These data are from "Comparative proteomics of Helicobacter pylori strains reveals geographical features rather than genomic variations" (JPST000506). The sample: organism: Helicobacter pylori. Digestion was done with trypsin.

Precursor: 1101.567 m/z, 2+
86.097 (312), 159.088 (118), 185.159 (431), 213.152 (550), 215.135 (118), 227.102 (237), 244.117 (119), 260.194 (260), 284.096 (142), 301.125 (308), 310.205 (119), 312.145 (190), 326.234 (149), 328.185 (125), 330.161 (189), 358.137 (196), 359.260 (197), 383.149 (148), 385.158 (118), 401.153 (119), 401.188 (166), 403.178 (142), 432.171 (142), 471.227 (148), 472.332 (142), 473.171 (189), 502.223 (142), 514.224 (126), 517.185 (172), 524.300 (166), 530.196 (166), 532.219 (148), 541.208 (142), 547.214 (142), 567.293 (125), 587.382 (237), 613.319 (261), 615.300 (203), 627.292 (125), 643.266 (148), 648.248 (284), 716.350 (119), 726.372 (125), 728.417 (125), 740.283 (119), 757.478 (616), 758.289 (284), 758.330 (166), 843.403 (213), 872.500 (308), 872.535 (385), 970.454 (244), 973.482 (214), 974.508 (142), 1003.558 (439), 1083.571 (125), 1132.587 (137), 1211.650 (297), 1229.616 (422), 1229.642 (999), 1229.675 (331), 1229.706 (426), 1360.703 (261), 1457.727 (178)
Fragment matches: 86.097 (imm(L/I)); 260.194 (y2); 328.185 (internal DLV); 359.260 (y3); 432.171 (internal WNM); 473.171 (internal PEMN[Deamidated]); 524.300 (b5-H2O); 587.382 (y5); 757.478 (y7); 872.500 (y8); 973.482 (b8); 1003.558 (y9); 1132.587 (y10); 1211.650 (y11-H2O); 1229.642 (y11); 1360.703 (y12); 1457.727 (y13-NH3)
Proposed peptides:
1. VLITDWNMPEMN[Deamidated]GLDLVIK, 99%
Mods: deamidation on N12
Bond coverage: 9 of 18
Protein match: Response regulator (F7218_01385, A0A0J8HCK5)
Position in protein: 49-67
Organism: Helicobacter pylori
Observed mass: 2201.119 Da
Order not fixed by the main ion series: V1-N7, G13-L14, D15-L16, I18-K19